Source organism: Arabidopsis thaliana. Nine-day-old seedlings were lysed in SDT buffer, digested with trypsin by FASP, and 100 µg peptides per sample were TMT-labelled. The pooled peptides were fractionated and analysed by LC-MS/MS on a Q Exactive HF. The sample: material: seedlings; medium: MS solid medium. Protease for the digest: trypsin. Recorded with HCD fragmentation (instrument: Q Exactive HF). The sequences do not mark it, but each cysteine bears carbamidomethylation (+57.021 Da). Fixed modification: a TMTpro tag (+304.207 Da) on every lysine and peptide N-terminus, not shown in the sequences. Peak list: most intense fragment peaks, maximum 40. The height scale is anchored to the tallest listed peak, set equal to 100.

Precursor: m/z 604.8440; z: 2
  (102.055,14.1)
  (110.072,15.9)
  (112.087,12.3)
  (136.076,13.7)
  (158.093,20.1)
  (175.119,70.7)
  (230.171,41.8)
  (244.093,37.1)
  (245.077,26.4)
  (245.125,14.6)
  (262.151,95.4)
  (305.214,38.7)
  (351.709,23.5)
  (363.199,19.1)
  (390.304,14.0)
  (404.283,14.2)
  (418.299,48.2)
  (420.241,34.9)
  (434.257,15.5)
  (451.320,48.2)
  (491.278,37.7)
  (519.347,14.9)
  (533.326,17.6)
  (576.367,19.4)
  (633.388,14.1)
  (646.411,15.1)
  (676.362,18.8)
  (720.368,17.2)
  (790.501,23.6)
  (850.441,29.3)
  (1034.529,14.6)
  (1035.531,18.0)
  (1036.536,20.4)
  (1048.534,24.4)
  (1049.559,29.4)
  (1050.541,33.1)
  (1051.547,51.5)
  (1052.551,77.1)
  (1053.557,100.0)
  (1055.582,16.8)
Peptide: VELAETSR (confidence 0.99)
Mods: only the fixed ones | Share of listed intensity explained: 29% | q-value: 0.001 | Precursor neutral mass: 1207.673 Da
What each peak is: 102.055: imm E | 112.087: imm R-NH3 | 158.093: y1-NH3 | 175.119: y1 | 245.125: y2-NH3 | 262.151: y2 | 305.214: intact tag | 363.199: y3 | 404.283: b1 | 533.326: b2 | 646.411: b3 | 676.362: y6